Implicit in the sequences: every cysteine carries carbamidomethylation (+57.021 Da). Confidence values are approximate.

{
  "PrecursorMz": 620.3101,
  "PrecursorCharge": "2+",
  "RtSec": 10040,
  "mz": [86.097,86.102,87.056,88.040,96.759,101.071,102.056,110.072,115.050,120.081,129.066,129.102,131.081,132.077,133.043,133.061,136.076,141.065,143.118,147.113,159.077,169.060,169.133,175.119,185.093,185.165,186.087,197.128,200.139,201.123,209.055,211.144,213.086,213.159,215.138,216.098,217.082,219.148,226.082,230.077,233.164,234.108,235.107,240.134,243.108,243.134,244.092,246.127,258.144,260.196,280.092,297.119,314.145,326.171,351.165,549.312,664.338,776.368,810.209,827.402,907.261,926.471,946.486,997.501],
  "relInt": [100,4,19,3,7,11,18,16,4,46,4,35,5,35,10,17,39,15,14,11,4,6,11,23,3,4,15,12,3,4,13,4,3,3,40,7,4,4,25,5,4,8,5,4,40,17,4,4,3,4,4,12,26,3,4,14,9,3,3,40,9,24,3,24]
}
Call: NQAVYDNFLR - 0.99
PTMs: none
Chemical formula: C55H82N16O17
Monoisotopic mass: 1238.6044 Da
Precursor mass error: +1.0 ppm
Matched intensity: 52%
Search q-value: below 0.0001
Protein match: Histone deacetylase interacting domain-containing protein (TRIADDRAFT_52359, B3RI28)
Residues: 416-425
Precursor neutral mass: 1238.606 Da
Order not shown by the fragments: N1-Q2, N7-L9
Fragment matches:
  86.097 L/I immonium
  87.056 a_1
  88.040 D immonium
  101.071 Q immonium
  120.081 F immonium
  136.076 Y immonium
  175.119 y_1
  226.082 b_2-NH3
  230.077 internal DN
  243.108 b_2
  297.119 b_3-NH3
  314.145 b_3
  549.312 y_4
  664.338 y_5
  827.402 y_6
  926.471 y_7
  997.501 y_8

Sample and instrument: Biological source: Trichoplax sp. H2. Experimental condition: material: whole animals. Cleavage enzyme: trypsin. Instrument: Q Exactive, HCD.